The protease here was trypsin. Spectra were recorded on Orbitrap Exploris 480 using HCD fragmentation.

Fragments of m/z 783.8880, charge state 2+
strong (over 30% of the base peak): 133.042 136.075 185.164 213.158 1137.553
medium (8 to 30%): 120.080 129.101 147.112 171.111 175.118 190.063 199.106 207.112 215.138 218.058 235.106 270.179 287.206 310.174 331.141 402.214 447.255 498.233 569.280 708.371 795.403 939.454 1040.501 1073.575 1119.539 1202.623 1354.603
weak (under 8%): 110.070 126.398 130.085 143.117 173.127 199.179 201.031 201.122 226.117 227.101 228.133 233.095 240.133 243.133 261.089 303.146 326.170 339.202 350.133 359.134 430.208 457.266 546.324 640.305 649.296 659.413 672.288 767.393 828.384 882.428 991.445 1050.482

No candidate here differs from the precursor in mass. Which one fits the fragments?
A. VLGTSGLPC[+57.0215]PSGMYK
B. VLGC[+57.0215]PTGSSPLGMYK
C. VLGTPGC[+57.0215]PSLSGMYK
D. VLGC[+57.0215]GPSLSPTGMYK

Chosen: B (VLGC[+57.0215]PTGSSPLGMYK).

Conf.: 99%
Labelled peaks:
  147.112 y1
  310.174 y2
  498.233 y4
  708.371 y6
  795.403 y7
  882.428 y8
  939.454 y9
  1040.501 y10
  1137.553 y11
  569.280 y11++
  649.296 y12++
  1354.603 y13
  213.158 b2
  270.179 b3
  430.208 b4
  129.101 y1-H2O
  130.085 y1-NH3
  1119.539 y11-H2O
  185.164 a2
  402.214 a4
  143.117 LG-CO internal
  171.111 LG internal
  190.063 GC[+57.0215]-CO internal
  199.106 PT internal
  218.058 GC[+57.0215] internal
  331.141 LGC[+57.0215] internal
  359.134 C[+57.0215]PT internal
  133.042 imm C(cam)
  136.075 imm Y